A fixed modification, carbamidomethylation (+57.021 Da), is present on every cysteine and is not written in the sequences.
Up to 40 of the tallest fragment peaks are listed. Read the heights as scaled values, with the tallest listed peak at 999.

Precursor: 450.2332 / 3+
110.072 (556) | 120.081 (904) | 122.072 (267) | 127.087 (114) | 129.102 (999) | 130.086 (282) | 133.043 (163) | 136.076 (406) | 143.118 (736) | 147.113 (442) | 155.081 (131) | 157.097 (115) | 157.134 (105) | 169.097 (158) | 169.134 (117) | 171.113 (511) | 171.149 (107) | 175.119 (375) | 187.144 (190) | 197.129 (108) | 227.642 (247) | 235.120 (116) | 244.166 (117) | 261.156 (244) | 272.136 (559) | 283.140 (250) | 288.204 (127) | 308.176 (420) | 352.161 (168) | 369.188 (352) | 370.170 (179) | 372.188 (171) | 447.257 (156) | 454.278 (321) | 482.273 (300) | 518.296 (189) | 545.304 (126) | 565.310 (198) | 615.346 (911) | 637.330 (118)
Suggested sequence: RDPITETFQNK
Estimated confidence: 99%
PTMs: none; Theoretical neutral mass: 1347.6783 Da; Share of listed intensity explained: 42%; Cleavages seen: 6 of 10; Stretches of unproven order: R1-D2, T5-E6, T7-Q9
Fragment ions: 120.081 imm(F), 129.102 y1-H2O, 130.086 y1-NH3, 147.113 y1, 261.156 y2, 272.136 b2, 352.161 b3-NH3, 369.188 b3, 372.188 y3-NH3, 454.278 a4, 482.273 b4, 565.310 b5-H2O, 637.330 y5

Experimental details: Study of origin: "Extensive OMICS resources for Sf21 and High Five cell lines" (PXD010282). Organisms in this study: Spodoptera frugiperda and Trichoplusia ni. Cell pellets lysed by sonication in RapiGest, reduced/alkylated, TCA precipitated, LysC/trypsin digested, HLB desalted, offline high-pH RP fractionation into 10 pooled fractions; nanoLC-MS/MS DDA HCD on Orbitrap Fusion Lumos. The sample: strain: Sf21; material: cells; extract: tryptic peptides, high pH reversed-phase prefractionated; method: MaxQuant Andromeda peak list, HCD FTMS. Digestion protease: trypsin. Charge deconvolution was applied to those fragments whose charge was readable.